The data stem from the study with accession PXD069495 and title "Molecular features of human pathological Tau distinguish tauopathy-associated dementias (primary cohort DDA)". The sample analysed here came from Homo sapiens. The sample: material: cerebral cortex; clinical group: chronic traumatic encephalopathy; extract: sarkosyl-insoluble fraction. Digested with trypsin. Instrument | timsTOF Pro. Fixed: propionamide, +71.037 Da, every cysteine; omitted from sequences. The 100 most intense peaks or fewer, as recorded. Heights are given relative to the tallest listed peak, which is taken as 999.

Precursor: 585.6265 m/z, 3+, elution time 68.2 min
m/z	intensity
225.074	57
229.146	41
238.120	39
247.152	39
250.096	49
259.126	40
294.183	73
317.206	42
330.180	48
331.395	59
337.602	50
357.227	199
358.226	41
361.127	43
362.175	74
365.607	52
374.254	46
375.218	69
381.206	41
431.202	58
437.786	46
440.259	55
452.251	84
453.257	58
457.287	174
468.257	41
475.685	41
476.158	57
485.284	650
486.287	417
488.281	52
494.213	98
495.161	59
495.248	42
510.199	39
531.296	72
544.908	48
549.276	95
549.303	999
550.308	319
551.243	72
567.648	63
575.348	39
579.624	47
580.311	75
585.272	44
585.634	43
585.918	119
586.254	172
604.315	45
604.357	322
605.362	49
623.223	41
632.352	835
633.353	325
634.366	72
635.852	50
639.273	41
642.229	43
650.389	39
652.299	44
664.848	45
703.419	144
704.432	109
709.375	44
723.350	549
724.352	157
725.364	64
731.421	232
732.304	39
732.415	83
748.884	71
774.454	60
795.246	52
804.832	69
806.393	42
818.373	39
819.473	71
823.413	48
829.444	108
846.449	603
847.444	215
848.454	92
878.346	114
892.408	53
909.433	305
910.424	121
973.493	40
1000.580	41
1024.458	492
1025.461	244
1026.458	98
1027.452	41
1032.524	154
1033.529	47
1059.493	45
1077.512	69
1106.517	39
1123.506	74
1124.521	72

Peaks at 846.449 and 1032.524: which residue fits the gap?
The spacing comes out at 186.075. That corresponds to tryptophan (W), residue mass 186.079.

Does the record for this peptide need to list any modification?
No.

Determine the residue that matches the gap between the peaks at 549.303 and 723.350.
That is a gap of 174.047, so it matches cysteine (C) with propionamide (residue mass 174.046).

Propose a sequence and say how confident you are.
  RSIQFVDWCPTGFK (0.99)

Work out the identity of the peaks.
ion	m/z
y2	294.183
b3	357.227
b3 isotope	358.226
y6 2+	362.175
y4	452.251
a4	457.287
b4-NH3	468.257
internal DWC	476.158
b4	485.284
b4 isotope	486.287
y5-H2O	531.296
y5	549.303
y5 isotope	550.308
prec-H2O 3+	579.624
a5	604.357
a5 isotope	605.362
b5	632.352
b5 isotope	633.353
y6	723.350
y6 isotope	724.352
b6	731.421
b7	846.449
y7-NH3	892.408
y7	909.433
y8	1024.458
y8 isotope	1025.461
y8 2nd isotope	1026.458
b8	1032.524
b8 isotope	1033.529

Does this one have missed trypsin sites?
The count is 1, after R1.

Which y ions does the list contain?
y2, y4, y5, y6, y7 and y8.

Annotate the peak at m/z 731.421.
m/z 731.421 corresponds to b6, i.e. the first 6 residues (RSIQFV), charge 1+.